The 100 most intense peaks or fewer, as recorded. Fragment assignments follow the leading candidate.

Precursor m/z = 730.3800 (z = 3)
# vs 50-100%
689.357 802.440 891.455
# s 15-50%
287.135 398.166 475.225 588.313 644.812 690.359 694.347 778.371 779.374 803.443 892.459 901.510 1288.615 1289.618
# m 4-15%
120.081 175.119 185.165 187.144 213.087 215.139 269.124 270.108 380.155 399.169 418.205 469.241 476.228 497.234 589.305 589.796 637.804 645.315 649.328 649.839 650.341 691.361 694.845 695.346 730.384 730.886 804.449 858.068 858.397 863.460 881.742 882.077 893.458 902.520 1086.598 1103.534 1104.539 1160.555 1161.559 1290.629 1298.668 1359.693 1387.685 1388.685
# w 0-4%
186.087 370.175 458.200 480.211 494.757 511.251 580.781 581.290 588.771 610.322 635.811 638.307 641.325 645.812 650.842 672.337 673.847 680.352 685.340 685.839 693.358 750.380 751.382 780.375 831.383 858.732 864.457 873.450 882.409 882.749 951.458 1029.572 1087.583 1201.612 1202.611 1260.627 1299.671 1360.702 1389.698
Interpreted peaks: y(1) = 175.12; y(3) = 418.21; y(4) = 475.23; y(5) = 588.31; y(6) = 689.36; y(7) = 802.44; y(8) = 901.51; y(9) = 1029.57; y(10) = 1086.60; y(11) = 1201.61; y(12) = 1298.67; y(12)++ = 649.84; b(5) = 649.33; b(6) = 778.37; b(7) = 891.46; b(8)++ = 494.76; b(9) = 1103.53; b(10) = 1160.56; b(10)++ = 580.78; b(11) = 1288.62; b(11)++ = 644.81; b(12) = 1387.69; b(12)++ = 694.35; y(2)-NH3 = 287.14; y(4)-NH3 = 458.20; y(6)-NH3 = 672.34; y(12)-NH3++ = 641.33; b(4)-NH3 = 469.24; b(7)-H2O = 873.45; b(11)-H2O++ = 635.81; b(12)-H2O++ = 685.34; b(12)-NH3++ = 685.84; a(7) = 863.46; a(12) = 1359.69; internal GQ = 186.09; internal IT-CO = 187.14; internal PD = 213.09; internal IT = 215.14; internal PDG = 270.11; internal PDGQ = 398.17; internal PDGQVI = 610.32; internal PDGQ iso1 = 399.17; y(4) iso1 = 476.23; b(11)++ iso1 = 645.32; b(11)++ iso2 = 645.81; y(12)++ iso1 = 650.34; y(12)++ iso2 = 650.84; y(6) iso1 = 690.36; y(6) iso2 = 691.36; b(12)++ iso1 = 694.85; b(12)++ iso2 = 695.35; b(6) iso1 = 779.37; b(6) iso2 = 780.38; y(7) iso1 = 803.44; y(7) iso2 = 804.45; a(7) iso1 = 864.46; b(7) iso1 = 892.46; b(7) iso2 = 893.46; y(8) iso1 = 902.52; b(9) iso1 = 1104.54; b(10) iso1 = 1161.56; y(11) iso1 = 1202.61; b(11) iso1 = 1289.62; b(11) iso2 = 1290.63; y(12) iso1 = 1299.67; a(12) iso1 = 1360.70; b(12) iso1 = 1388.69; b(12) iso2 = 1389.70
Best candidate: (+42.01)-VEKSYELPDGQVITIGNER (0.90)
Monoisotopic mass: 2188.1012 Da | Mass error: +7.8 ppm | Intensity explained: 86% | Bonds covered: 13 of 18 | Source protein: Putative beta-actin-like protein 3 (POTEKP, Q9BYX7) | Residues: 236-254 | Order not fixed by the main ion series: V1-Y5, N17-E18

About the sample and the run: This one is from Homo sapiens. Fragmentation | HCD.